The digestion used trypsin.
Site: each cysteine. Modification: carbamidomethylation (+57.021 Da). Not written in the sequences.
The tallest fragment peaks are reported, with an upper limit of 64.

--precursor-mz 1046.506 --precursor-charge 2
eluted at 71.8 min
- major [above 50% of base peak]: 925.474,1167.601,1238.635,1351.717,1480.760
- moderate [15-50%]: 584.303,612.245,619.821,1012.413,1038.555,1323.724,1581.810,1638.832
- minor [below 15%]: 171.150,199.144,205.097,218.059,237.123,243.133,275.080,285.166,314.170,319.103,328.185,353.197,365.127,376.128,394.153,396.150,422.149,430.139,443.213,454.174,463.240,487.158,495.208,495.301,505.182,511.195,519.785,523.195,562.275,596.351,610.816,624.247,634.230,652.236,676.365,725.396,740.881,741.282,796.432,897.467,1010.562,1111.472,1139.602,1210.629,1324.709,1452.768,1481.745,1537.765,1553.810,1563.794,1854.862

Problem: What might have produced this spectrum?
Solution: {"RQPLTEAEIEAIETGCGFA": 0.99}

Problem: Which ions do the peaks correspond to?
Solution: int(GF) (205.10) | int(GC) (218.06) | y2 (237.12) | int(EI) (243.13) | int(GCG) (275.08) | b2 (285.17) | int(AEI) (314.17) | int(CGF) (365.13) | int(TGCG) (376.13) | int(GCGF) (422.15) | int(EAEI) (443.21) | y4 (454.17) | b4 (495.30) | y5 (511.20) | b9^2 (519.79) | b10^2 (584.30) | b5 (596.35) | b11-18^2 (610.82) | y6 (612.25) | b11^2 (619.82) | b12^2 (676.37) | b6 (725.40) | b13^2 (740.88) | y7 (741.28) | b7 (796.43) | b8 (925.47) | a9 (1010.56) | b9 (1038.56) | a10 (1139.60) | b10 (1167.60) | b11 (1238.64) | a12 (1323.72) | b12 (1351.72) | a13 (1452.77) | b13 (1480.76) | a14 (1553.81) | b14-18 (1563.79) | b14 (1581.81) | b15 (1638.83)

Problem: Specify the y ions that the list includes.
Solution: y2, y4, y5, y6 and y7.

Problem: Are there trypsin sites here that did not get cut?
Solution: Yes; the enzyme missed 1, after R1.

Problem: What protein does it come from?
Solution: Mitochondrial ribosomal protein (SMACR_03610, A0A8S9A537), residues 111 to 129.

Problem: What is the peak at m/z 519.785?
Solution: The ion b9^2 gives the peak at m/z 519.785; it corresponds to the first 9 residues (RQPLTEAEI), charge 2+.